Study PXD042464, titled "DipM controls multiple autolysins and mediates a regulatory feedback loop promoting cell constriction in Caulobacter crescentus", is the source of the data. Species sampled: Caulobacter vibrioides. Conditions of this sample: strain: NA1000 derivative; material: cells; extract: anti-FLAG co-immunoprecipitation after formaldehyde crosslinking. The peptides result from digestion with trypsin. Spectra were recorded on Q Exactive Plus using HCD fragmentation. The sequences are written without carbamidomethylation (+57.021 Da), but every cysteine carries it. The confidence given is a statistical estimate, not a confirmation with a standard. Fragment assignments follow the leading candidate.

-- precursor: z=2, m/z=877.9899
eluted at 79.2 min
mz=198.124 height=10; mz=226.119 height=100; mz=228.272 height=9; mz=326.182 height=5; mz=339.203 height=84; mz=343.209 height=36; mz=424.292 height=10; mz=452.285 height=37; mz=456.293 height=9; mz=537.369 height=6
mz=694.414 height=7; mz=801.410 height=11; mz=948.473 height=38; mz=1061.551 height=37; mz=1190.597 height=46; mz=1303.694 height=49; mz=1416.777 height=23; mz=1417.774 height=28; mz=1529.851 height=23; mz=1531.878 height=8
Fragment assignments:
mz,ion
343.209,y3+
456.293,y4+
801.410,y7+
948.473,y8+
1061.551,y9+
1190.597,y10+
1303.694,y11+
1416.777,y12+
1529.851,y13+
226.119,b2+
339.203,b3+
452.285,b4+
694.414,b6+
326.182,y3-NH3+
198.124,a2+
424.292,a4+
1417.774,y12+ iso1
Matches:
  PQLLLELFSEEIPAR - 99%
Molecular formula: C81H131N19O24; Calculated monoisotopic mass: 1753.9614 Da; Error: +2.2 ppm; Share of listed intensity explained: 96%; From protein: Glycine--tRNA ligase beta subunit (glyS, A0A0H3C804); Location: 2-16; Species: Caulobacter vibrioides; Order taken from the database: P1-Q2, S9-E11, P13-R15